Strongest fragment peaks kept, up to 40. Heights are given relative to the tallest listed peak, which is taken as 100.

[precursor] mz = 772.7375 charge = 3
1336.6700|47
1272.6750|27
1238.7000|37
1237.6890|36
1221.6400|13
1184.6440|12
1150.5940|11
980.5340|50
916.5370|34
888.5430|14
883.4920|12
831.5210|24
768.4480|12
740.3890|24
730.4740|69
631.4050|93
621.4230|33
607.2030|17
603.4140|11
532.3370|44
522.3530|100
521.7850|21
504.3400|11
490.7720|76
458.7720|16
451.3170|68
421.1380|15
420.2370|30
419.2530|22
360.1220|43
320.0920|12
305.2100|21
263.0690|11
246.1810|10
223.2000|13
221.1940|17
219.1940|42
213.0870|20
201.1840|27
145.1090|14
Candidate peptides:
1. [+304.2054]-NLVVTGM[+15.9949]DADPDM[+15.9949]VAK[+304.2054] (0.99)
Modifications: an iTRAQ 8-plex tag on the N-terminus, oxidation on M7, oxidation on M13 and an iTRAQ 8-plex tag on K16 | Mass error: -2.4 ppm | Matched intensity: 73% | From protein: Methyltransferase domain-containing protein (PTTT1_LOCUS22744, A0A8J9X3G8) | Residues the ladder does not order: M7-D8, P11-M13
Ions assigned: y1 at 451.3170, y2 at 522.3530, y3 at 621.4230, y6 at 980.5340, y6²⁺ at 490.7720, b1 at 419.2530, b2 at 532.3370, b3 at 631.4050, b4 at 730.4740, b5 at 831.5210, b6 at 888.5430, b8 at 1150.5940, b9 at 1221.6400, b10 at 1336.6700, y6-CH4SO at 916.5370, y6-CH4SO²⁺ at 458.7720, b10-CH4SO at 1272.6750, a2 at 504.3400, a3 at 603.4140, internal DP at 213.0870, internal M[+15.9949]D at 263.0690, internal GM[+15.9949]D at 320.0920, internal PDM[+15.9949] at 360.1220, internal TGM[+15.9949]D at 421.1380, intact tag at 305.2100

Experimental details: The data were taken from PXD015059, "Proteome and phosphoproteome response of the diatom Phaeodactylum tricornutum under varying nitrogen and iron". The sample analysed here came from Phaeodactylum tricornutum. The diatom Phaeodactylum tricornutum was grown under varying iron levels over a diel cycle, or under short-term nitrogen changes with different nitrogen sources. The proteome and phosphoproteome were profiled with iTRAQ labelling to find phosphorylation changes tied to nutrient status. Sample conditions: material: cells. Cleavage enzyme: trypsin. Analysis was carried out on LTQ Orbitrap Velos.